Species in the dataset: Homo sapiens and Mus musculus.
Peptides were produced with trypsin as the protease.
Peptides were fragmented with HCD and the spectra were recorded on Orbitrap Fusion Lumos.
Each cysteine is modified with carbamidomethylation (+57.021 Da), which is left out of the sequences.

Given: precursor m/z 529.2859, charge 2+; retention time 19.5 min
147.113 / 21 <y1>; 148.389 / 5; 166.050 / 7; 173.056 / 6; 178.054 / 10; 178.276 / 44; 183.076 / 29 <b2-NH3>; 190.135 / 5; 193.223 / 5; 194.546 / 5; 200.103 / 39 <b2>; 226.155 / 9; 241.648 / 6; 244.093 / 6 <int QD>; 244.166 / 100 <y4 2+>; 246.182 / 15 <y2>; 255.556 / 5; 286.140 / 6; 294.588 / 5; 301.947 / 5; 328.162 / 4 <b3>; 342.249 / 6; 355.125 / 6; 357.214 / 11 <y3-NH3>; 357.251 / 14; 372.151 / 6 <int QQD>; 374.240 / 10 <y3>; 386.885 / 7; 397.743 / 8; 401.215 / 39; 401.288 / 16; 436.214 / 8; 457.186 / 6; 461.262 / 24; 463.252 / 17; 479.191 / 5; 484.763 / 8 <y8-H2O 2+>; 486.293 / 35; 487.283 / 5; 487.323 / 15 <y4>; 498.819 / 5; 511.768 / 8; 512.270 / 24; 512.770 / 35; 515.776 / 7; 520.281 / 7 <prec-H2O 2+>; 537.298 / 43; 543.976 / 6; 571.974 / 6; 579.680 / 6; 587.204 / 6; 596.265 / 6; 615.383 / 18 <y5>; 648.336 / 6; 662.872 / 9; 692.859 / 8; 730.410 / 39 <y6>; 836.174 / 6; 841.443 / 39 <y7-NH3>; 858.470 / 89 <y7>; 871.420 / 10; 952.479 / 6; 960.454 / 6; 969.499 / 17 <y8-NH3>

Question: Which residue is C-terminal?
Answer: Lysine, K.

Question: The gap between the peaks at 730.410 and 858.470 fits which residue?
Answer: The residue mass of glutamine (Q) is 128.059, which matches the gap of 128.060.

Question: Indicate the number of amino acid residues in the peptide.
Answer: Residues: 9.

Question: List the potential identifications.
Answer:
1. AQQDQLQVK, 99%

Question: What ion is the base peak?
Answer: The signal at m/z 244.166 is annotated y4 2+: the last 4 residues (LQVK), charge 2+.

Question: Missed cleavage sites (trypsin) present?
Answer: Missed cleavages: none.

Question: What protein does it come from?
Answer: ERI1 exoribonuclease 2 (ERI2, A8K979, Homo sapiens), residues 306 to 314.

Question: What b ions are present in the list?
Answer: b2 and b3.